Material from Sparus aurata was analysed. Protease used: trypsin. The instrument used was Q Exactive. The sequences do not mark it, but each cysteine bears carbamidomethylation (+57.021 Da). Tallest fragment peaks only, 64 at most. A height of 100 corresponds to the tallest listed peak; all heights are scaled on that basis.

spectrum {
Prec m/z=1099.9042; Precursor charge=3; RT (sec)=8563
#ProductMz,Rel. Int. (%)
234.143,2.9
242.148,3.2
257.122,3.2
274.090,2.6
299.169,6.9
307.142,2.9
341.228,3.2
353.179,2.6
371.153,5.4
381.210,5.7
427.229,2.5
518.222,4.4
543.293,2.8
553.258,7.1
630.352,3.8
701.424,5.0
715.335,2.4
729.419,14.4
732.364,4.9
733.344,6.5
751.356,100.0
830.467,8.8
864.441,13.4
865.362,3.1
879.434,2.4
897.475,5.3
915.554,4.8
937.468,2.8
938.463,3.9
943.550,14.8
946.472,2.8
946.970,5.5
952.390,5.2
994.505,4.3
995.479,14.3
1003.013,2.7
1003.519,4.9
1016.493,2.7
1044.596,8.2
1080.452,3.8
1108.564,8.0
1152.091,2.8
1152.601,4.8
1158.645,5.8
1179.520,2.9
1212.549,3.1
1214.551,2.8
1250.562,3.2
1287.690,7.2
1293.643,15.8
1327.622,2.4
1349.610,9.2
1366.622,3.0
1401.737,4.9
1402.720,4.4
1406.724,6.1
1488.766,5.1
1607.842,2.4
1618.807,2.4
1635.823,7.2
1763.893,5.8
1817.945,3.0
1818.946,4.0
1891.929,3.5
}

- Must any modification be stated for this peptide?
  No, nothing to report.

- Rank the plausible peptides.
  RLASTTVTLTNENSFQQLGQIMIPTGDFSK (prob. 90%)

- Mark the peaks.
  234.143 y2 +SK, 381.210 y3 +F, 553.258 y5 +GD, 751.356 y7 +PT, 864.441 y8 +I, 995.479 y9 +M, 1108.564 y10 +I, 1293.643 y12 +GQ, 1406.724 y13 +L, 341.228 b3 +RLA, 630.352 b6 +STT, 729.419 b7 +V, 830.467 b8 +T, 943.550 b9 +L, 1044.596 b10 +T, 1158.645 b11 +N, 1287.690 b12 +E, 1488.766 b14 +NS, 1635.823 b15 +F, 1763.893 b16 +Q, 1891.929 b17 +Q, 946.472 b17++, 1003.013 b18++ +L, 1152.091 b21++ +GQI, 733.344 y7-H2O, 1618.807 b15-NH3, 937.468 b17-H2O++, 994.505 b18-NH3++, 701.424 a7, 915.554 a9, 242.148 internal QL, 257.122 internal QQ, 299.169 internal QLG, 371.153 internal PTGD, 427.229 internal QQLG, 518.222 internal PTGDF, 946.970 b17++ 13C, 1003.519 b18++ 13C, 1152.601 b21++ 13C

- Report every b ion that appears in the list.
  b3, b6, b7, b8, b9, b10, b11, b12, b14, b15, b16, b17, b18 and b21.

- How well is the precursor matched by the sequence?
  From the calculated m/z, 1099.8976, an error of +6.0 ppm follows.

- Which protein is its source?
  Complement C3-like (LOC115582874, A0A671YQN5), residues 70 to 99.

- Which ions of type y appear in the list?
  y2, y3, y5, y7, y8, y9, y10, y12 and y13.